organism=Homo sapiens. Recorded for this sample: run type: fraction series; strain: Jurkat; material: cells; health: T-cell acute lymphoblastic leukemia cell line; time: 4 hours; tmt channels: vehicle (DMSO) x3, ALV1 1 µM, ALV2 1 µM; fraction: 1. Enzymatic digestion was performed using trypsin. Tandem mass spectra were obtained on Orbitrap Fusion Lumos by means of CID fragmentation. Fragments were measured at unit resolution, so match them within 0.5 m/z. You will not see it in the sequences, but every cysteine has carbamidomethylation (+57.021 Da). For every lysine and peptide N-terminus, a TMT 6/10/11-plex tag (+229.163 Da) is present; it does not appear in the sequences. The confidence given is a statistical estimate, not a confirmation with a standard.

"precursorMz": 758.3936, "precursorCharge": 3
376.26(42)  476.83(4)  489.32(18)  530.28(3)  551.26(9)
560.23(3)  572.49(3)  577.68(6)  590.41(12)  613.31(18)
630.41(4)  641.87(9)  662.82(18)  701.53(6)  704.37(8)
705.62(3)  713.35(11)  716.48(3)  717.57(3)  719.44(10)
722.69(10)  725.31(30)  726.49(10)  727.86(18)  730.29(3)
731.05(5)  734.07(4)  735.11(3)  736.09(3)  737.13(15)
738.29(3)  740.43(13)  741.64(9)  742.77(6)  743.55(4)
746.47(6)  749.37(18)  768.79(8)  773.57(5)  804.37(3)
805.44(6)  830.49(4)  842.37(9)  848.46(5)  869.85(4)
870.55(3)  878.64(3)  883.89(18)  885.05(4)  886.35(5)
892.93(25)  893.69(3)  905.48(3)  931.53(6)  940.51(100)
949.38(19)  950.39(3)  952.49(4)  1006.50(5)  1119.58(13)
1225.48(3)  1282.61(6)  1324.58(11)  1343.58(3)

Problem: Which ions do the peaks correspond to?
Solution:
| m/z | ion |
|---|---|
| 376.26 | y1 +K |
| 489.32 | y2 +L |
| 590.41 | y3 +T |
| 719.44 | y4 +E |
| 848.46 | y5 +E |
| 1119.58 | y8 +AVT |
| 560.23 | y8 2+ |
| 805.44 | b5 |
| 952.49 | b6 +F |
| 577.68 | b8 2+ +SD |
| 1225.48 | b9 +A |
| 613.31 | b9 2+ |
| 1324.58 | b10 +V |
| 662.82 | b10 2+ |
| 713.35 | b11 2+ +T |
| 842.37 | b13 2+ +EE |
| 892.93 | b14 2+ +T |
| 830.49 | y5-H2O |
| 931.53 | y6-H2O |
| 551.26 | y8-H2O 2+ |
| 704.37 | b11-H2O 2+ |
| 768.79 | b12-H2O 2+ |
| 883.89 | b14-H2O 2+ |
| 940.51 | b15-H2O 2+ |
| 949.38 | b15 2+ or y6 |

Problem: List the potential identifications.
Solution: EVM[+15.9949]AEFSDAVTEETLK (0.99)

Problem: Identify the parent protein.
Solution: Prolyl 3-hydroxylase OGFOD1 (OGFOD1, Q8N543), residues 21 to 36.

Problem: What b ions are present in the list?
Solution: b5, b6, b8, b9, b10, b11, b13 and b14.

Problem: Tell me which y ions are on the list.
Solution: y1, y2, y3, y4, y5 and y8.